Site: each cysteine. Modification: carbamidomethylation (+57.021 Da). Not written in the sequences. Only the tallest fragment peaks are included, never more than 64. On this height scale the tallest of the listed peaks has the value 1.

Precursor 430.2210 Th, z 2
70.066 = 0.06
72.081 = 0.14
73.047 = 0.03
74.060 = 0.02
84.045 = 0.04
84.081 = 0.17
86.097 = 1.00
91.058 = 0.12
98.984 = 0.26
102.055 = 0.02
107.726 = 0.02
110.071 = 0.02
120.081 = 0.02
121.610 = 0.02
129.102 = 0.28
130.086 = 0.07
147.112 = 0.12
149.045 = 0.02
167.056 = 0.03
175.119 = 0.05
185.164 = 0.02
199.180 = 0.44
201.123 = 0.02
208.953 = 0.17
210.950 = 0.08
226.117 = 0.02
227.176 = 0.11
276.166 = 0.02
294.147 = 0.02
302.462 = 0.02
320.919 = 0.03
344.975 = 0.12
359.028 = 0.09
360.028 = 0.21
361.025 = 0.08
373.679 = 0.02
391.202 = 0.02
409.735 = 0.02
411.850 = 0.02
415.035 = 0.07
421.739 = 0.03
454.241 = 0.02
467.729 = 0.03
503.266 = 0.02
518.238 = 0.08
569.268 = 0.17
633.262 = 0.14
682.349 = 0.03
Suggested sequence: LLDSHM(ox)K
P(correct): 99%
Modified residues: oxidation on M6
Mass error: +0.6 ppm
Share of listed intensity explained: 59%
Backbone bonds with an ion: 5 of 6
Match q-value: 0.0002
Protein: Uncharacterized protein (A0A7M7IP25)
Location: 232-238
Species: Nasonia vitripennis
What each peak is:
| m/z | ion |
|---|---|
| 84.081 | immonium K-NH3 |
| 86.097 | immonium L/I |
| 110.071 | immonium H |
| 129.102 | y1-H2O |
| 130.086 | y1-NH3 |
| 147.112 | y1 |
| 199.180 | a2 |
| 227.176 | b2 |
| 294.147 | y2 |
| 373.679 | y6²⁺ |
| 454.241 | y4-CH4SO |
| 518.238 | y4 |
| 569.268 | y5-CH4SO |
| 633.262 | y5 |
| 682.349 | y6-CH4SO |

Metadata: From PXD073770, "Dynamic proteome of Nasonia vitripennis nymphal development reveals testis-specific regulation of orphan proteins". The sample originates from Nasonia vitripennis. Proteomic profiling of heads, legs and testes of Nasonia vitripennis males across four successive pupal stages (white, red-eyed white, bicolor, black nymph), with a focus on testis differentiation. Each tissue and stage was sampled as three independent pools of 64 wasps. The protease used was trypsin. Source instrument: Q Exactive HF.